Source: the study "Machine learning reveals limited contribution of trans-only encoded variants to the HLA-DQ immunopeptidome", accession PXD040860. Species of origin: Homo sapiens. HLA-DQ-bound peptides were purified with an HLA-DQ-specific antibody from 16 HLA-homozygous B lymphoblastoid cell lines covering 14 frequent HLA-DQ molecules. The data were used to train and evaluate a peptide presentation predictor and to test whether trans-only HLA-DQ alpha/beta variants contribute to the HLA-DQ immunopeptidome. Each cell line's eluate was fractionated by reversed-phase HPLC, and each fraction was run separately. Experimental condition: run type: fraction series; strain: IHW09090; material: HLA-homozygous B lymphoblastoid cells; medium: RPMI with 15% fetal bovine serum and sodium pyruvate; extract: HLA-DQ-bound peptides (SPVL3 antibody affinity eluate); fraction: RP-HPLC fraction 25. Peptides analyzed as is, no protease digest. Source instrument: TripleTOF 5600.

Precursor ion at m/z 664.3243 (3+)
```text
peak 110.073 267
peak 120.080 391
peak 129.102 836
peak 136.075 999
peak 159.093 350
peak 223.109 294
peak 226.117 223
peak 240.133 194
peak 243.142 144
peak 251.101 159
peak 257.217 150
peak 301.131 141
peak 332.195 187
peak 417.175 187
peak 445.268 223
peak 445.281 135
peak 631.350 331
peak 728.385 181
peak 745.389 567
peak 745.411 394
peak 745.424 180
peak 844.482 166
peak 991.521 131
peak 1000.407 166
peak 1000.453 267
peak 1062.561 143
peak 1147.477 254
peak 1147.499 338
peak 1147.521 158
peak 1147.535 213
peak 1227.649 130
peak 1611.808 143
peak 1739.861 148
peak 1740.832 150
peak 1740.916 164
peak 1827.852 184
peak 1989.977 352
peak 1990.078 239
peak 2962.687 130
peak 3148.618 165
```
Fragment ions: 332.195: y3 +NKA, 445.281: y4 +I, 631.350: y5 +W, 745.389: y6 +N, 844.482: y7 +V, 991.521: y8 +F, 1062.561: y9 +A, 1611.808: y13, 1740.832: y14 +E, 1827.852: y15 +S, 251.101: b2 +YS, 1000.407: b8, 1147.499: b9 +F, 728.385: y6-NH3, 223.109: a2, 243.142: NK internal, 301.131: NW internal, 120.080: Imm-F, 136.075: Imm-Y, 159.093: Imm-W
Match: YSEEEKYAFVNWINKA
Estimated confidence: secure
Formula: C93H131N21O28 | Explained intensity: 52% | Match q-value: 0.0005 | Stretches of unproven order: E4-Y7, N14-A16